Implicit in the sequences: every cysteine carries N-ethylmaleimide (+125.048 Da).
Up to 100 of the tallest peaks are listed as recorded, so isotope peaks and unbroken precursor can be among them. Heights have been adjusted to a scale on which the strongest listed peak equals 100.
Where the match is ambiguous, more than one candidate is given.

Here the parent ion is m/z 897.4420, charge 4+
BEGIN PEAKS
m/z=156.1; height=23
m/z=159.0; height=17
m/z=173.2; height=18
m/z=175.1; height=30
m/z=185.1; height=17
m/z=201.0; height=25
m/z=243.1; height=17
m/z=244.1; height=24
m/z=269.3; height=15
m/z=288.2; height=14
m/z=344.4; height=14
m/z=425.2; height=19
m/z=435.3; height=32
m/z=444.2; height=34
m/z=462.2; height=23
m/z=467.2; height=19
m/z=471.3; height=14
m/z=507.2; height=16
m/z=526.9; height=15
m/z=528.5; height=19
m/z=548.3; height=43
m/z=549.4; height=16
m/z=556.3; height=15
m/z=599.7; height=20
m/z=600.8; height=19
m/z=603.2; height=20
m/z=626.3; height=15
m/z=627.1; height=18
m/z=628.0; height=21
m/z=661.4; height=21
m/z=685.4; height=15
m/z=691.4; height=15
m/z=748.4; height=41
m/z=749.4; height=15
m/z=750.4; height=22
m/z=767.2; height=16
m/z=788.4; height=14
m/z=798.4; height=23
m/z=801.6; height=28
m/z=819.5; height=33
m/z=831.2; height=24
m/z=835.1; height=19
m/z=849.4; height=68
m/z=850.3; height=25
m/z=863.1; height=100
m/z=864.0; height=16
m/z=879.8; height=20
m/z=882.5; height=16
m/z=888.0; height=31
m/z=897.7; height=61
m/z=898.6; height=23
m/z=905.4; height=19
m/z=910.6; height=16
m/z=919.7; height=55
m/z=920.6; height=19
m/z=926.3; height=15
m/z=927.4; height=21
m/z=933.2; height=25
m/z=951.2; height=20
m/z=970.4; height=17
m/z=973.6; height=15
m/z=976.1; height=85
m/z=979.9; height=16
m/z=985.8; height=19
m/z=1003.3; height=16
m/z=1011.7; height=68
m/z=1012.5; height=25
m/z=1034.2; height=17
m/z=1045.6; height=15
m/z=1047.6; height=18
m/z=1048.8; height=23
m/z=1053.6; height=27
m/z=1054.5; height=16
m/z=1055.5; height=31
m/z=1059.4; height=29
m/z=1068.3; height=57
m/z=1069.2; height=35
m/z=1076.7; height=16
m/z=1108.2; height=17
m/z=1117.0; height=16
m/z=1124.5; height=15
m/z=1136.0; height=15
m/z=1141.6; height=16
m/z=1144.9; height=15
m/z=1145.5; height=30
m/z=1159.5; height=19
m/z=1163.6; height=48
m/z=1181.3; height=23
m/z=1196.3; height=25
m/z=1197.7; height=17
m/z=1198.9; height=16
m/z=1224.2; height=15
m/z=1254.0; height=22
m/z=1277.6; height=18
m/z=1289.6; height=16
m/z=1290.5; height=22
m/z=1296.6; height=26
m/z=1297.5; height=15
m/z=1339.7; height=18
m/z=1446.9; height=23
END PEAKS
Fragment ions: 175.1 (y1); 435.3 (y3); 548.3 (y4); 661.4 (y5); 748.4 (y6); 849.4 (y7); 1053.6 (y9); 1197.7 (y11); 556.3 (b5); 1055.5 (b9); 528.5 (b9^2); 1059.4 (b18^2); 1145.5 (b21^2); 1224.2 (b23^2); 549.4 (y4 M+1); 749.4 (y6 M+1); 850.3 (y7 M+1); 1054.5 (y9 M+1)
Putative peptide: KLADQCTGLQGFLVFHSFGGGTGSGFTSLLMER
Assignment confidence: 0.99
Formula: C160H244N42O48S2
Monoisotopic mass: 3585.7385 Da
Share of listed intensity explained: 20%
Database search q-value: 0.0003
Measured neutral mass: 3585.739 Da
Order not shown by the fragments: K1-Q5, C6-L9, Q10-F18, G25-F26, M31-E32

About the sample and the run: Organisms in this study: Homo sapiens and Mus musculus. Digestion was done with trypsin. Instrument: Orbitrap Fusion Lumos, HCD. MS2 resolution: low (0.5 m/z tolerance).